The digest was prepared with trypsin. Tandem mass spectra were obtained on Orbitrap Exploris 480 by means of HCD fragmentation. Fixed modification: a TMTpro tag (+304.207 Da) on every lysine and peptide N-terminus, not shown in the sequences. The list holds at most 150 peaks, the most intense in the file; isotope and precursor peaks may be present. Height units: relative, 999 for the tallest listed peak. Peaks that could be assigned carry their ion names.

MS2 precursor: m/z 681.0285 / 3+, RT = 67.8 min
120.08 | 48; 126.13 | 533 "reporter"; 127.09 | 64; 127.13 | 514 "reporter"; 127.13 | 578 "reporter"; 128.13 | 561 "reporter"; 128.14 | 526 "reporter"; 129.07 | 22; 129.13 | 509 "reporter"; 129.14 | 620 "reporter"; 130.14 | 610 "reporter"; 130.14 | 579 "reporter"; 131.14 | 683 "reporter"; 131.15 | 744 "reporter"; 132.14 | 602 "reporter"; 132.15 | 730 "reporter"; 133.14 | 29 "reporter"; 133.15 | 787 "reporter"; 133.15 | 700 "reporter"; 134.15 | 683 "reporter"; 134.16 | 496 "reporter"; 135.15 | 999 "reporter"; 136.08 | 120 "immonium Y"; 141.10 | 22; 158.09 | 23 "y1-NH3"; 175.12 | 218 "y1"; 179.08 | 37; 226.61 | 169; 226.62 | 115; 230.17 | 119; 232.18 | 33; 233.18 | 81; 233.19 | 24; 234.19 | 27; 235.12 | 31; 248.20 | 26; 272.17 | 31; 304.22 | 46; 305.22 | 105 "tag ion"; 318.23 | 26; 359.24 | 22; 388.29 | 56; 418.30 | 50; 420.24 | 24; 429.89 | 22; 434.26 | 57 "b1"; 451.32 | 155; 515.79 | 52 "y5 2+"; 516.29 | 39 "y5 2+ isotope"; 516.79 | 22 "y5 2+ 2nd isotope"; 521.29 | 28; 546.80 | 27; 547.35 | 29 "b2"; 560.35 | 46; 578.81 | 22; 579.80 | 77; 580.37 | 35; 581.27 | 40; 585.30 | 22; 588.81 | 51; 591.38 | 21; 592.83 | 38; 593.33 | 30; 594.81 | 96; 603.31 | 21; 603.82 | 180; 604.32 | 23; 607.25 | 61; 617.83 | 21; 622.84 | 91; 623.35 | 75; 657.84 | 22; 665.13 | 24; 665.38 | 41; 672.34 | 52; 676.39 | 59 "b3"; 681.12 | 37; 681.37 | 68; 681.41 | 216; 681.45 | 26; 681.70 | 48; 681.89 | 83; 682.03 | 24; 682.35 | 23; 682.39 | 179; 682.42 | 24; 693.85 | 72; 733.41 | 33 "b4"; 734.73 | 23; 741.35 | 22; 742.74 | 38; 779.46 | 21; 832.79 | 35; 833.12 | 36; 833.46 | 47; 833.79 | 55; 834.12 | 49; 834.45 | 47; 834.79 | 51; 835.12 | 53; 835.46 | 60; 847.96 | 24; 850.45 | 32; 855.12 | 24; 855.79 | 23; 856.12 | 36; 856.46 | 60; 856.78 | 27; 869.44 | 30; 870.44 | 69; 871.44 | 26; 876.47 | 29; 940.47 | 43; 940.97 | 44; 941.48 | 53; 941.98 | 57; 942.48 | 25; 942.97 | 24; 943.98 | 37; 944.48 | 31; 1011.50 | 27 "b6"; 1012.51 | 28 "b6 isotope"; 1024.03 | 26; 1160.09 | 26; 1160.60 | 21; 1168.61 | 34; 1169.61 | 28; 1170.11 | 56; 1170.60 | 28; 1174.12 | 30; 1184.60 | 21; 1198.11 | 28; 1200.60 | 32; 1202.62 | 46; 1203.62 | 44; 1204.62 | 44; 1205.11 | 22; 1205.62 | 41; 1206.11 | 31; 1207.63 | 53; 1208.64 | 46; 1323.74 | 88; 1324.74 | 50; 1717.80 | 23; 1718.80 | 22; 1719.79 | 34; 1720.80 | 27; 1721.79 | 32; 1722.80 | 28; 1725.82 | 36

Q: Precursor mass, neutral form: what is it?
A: M = (m/z − 1.00728) × 3 = 2040.064 Da.

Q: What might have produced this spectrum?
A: ELEGYDKYMER
How sure: 99%